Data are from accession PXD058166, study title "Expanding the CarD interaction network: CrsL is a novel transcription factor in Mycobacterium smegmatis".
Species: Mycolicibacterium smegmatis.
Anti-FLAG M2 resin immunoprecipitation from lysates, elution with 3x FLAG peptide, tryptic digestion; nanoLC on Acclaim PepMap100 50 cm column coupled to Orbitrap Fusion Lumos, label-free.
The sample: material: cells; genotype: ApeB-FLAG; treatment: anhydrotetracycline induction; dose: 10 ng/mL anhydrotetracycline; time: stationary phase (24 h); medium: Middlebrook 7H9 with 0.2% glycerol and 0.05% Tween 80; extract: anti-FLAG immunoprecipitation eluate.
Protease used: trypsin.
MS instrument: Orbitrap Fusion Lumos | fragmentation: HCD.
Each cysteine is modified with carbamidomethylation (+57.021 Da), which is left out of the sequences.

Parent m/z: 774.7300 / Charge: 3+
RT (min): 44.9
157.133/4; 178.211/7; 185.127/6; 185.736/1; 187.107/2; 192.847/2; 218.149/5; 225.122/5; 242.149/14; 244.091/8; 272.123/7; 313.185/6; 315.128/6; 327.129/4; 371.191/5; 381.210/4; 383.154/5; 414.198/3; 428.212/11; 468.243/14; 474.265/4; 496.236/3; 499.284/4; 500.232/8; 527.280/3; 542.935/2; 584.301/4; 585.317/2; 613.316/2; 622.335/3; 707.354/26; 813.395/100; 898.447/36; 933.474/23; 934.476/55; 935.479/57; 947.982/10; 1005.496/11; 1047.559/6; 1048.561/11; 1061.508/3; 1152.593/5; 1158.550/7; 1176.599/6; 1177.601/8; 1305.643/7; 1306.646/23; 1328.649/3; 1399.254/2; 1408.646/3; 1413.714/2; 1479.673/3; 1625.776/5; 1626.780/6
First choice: LAQDVGIPDNFSQVRVDSYAK
Conf.: 99%
Chemical formula: C102H160N28O34 | Calculated mass: 2321.1652 Da | Mass error: +1.3 ppm | Explained intensity: 52% | Bond coverage: 11 of 20 | Measured neutral mass: 2321.168 Da | Stretches of unproven order: L1-A2, P8-D9, N10-F11, S12-D17, A20-K21
Peak labels:
- y14^2+, 813.395
- y16^2+, 898.447
- y12^2+, 707.354
- y4, 468.243
- y18^2+, 1005.496
- b4, 428.212
- y17^2+, 947.982
- QD internal, 244.091
- DVG internal, 272.123
- y9-H2O, 1047.559
- AQD internal, 315.128
- b3, 313.185
- y14 13C, 1626.780
- b2, 185.127
- y14, 1625.776
- y2, 218.149
- y10, 1152.593
- a2, 157.133
- a5, 499.284
- PDN internal, 327.129
- b6, 584.301
- y3, 381.210
- AQDV internal, 414.198
- b5, 527.280
- y12, 1413.714